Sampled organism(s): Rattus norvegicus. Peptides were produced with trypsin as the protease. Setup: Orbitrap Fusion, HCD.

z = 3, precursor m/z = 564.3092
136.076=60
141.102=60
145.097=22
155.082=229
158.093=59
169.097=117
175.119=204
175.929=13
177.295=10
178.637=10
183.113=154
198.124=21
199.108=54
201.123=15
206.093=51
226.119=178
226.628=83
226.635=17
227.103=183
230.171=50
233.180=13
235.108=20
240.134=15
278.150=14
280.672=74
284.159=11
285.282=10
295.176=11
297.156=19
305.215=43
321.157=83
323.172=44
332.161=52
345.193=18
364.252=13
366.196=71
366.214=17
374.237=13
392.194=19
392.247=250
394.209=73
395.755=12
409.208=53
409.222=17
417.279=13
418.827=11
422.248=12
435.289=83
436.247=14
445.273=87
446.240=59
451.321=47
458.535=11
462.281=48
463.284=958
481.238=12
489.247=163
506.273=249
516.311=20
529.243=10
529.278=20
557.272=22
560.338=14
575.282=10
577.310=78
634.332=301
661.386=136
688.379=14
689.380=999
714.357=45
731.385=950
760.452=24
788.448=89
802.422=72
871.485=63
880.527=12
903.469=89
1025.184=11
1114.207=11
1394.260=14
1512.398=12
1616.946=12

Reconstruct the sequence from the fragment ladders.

Neutral mass 1689.906 Da (precursor m/z 564.3092, 3+).

The y series is read from the C-terminus and starts from water plus a proton (19.018):
y1 175.119: +156.101 = R
y3 409.222: +234.103 = maybe A + Y, or F + S, or H + P; order not shown
y4 506.273: +97.051 = P
y5 577.310: +71.037 = A
y6 634.332: +57.022 = G
y7 731.385: +97.053 = P
y8 802.422: +71.037 = A
y9 903.469: +101.047 = T
Step from the last y ion to MH+: 787.44 = an open gap

We read the b series from the N-terminus, starting from a proton (1.007):
b1 392.247: +391.240 = S with the terminal +304.21
b2 463.284: +71.037 = A
b3 560.338: +97.054 = P
b4 689.380: +129.042 = E
b5 788.448: +99.068 = V

That gives (tmtpro)-SAPEVTAPGAP{234.103}R; these steps do not settle the rest.

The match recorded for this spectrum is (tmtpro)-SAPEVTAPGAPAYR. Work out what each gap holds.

Gap 234.103 -> AY (234.100)
Its calculated mass is 1689.901 Da, and the precursor gives 1689.906.

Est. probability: 0.99
Fragment annotation:
136.076	immonium Y
141.102	int AP-CO
155.082	int PG
158.093	y1-NH3
169.097	int AP
175.119	y1
183.113	int VT-H2O
199.108	int PE-CO
201.123	int VT
226.119	int APG
227.103	int PE
235.108	int AY
240.134	int APA
297.156	int APGA
305.215	whole tag
321.157	y2-NH3
323.172	int PGAP
332.161	int PAY
364.252	a1
366.196	y7 2+
392.194	y3-NH3
392.247	b1
394.209	int PGAPA
409.222	y3
435.289	a2
445.273	b2-H2O
463.284	b2
489.247	y4-NH3
506.273	y4
557.272	int PGAPAY
560.338	b3
577.310	y5
634.332	y6
661.386	a4
689.380	b4
714.357	y7-NH3
731.385	y7
760.452	a5
788.448	b5
802.422	y8
871.485	b6-H2O
903.469	y9